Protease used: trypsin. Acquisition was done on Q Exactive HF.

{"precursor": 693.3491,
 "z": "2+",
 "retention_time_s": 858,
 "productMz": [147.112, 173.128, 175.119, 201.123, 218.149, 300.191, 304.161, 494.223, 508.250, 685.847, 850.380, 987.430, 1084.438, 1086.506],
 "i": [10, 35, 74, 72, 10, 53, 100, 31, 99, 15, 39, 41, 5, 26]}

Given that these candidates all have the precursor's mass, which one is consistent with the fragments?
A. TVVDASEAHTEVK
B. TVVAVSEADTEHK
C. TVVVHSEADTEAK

Option C. Looking at matched b and y ions, we get 4 for A, 4 for B and 8 for C.

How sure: 99%
Peak annotations:
201.123	b2
300.191	b3
987.430	y9
850.380	y8
173.128	a2
494.223	y9^2+
1086.506	y10
218.149	y2
147.112	y1